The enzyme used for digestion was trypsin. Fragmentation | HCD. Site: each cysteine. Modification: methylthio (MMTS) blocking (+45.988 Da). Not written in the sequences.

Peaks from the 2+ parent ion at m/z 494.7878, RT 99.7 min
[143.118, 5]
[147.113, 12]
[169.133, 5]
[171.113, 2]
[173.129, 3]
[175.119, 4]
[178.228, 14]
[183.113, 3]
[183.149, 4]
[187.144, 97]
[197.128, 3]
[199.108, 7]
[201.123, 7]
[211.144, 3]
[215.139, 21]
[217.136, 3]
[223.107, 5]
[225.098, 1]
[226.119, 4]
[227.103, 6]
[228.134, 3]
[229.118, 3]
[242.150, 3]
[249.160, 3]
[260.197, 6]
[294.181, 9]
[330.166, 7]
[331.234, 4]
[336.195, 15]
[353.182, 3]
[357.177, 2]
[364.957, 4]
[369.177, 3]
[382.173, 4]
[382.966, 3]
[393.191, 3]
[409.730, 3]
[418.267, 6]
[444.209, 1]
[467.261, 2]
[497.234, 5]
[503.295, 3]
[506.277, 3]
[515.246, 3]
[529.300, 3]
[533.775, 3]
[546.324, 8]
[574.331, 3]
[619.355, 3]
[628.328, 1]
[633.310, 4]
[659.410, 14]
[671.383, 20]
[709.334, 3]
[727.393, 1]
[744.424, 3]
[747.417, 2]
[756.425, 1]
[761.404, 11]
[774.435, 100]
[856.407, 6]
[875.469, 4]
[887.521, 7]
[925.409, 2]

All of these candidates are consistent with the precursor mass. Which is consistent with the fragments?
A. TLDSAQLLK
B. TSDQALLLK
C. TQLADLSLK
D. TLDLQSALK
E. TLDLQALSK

Candidate D, TLDLQSALK. Per candidate, the matched b and y ions number 7 for A, 3 for B, 3 for C, 10 for D and 8 for E.

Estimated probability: 0.99
Annotated peaks:
147.113,y1
260.197,y2
331.234,y3
418.267,y4
546.324,y5
659.410,y6
774.435,y7
887.521,y8
215.139,b2
330.166,b3
201.123,y4-17^2
529.300,y5-17
756.425,y7-18
197.128,b2-18
187.144,a2
229.118,internal LD
242.150,internal LQ
357.177,internal DLQ
444.209,internal DLQS